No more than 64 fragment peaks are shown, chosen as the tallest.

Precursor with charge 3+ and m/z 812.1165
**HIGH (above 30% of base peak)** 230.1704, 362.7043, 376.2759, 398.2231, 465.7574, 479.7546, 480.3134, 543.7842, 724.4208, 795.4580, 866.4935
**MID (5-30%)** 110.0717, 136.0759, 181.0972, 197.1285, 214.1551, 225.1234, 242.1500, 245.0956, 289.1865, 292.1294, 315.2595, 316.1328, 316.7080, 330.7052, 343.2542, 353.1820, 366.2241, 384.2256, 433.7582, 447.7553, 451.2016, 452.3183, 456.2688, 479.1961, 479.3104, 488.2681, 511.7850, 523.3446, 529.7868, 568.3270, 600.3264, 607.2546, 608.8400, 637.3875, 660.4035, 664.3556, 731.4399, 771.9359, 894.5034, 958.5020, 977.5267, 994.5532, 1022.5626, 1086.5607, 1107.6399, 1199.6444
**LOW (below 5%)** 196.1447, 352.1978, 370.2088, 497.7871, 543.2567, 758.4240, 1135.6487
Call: (tmt)-IHPM(ox)AYQLQLQAASNFK(tmt)
Est. probability: 0.99
Formula: C105[13C]8H178N26[15N]2O29S | Monoisotopic mass: 2433.3244 Da | Precursor mass error: +1.3 ppm | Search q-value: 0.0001 | Taxon: Homo sapiens | Observed mass: 2433.328 Da | Order taken from the database: none
Annotation:
m/z 376.2759: y1 +K(tmt)
m/z 523.3446: y2 +F
m/z 637.3875: y3 +N
m/z 724.4208: y4 +S
m/z 795.4580: y5 +A
m/z 866.4935: y6 +A
m/z 994.5532: y7 +Q
m/z 1107.6399: y8 +L
m/z 343.2542: b1 +(tmt)-I
m/z 480.3134: b2 +H
m/z 289.1865: b3 2+ +P
m/z 362.7043: b4 2+ +M(ox)
m/z 398.2231: b5 2+ +A
m/z 958.5020: b6 +Y
m/z 479.7546: b6 2+
m/z 1086.5607: b7 +Q
m/z 543.7842: b7 2+
m/z 1199.6444: b8 +L
m/z 600.3264: b8 2+
m/z 664.3556: b9 2+ +Q
m/z 977.5267: y7-NH3
m/z 660.4035: b4-CH4SO
m/z 731.4399: b5-CH4SO
m/z 894.5034: b6-CH4SO
m/z 1022.5626: b7-CH4SO
m/z 1135.6487: b8-CH4SO
m/z 315.2595: a1
m/z 452.3183: a2
m/z 214.1551: int(QL-CO)
m/z 242.1500: int(QL)
m/z 245.0956: int(PM(ox))
m/z 292.1294: int(YQ)
m/z 316.1328: int(PM(ox)A)
m/z 370.2088: int(QLQ)
m/z 384.2256: int(LQAA)
m/z 479.1961: int(PM(ox)AY)
m/z 607.2546: int(PM(ox)AYQ)
m/z 110.0717: imm. H
m/z 136.0759: imm. Y
m/z 230.1704: whole tag

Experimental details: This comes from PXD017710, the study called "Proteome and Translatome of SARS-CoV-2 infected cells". Sampled organism(s): Homo sapiens. Sample details: run type: fraction series; material: cells; fraction: 8. Proteolysis was carried out with trypsin. The measurements used Q Exactive HF as the mass spectrometer and HCD for fragmentation.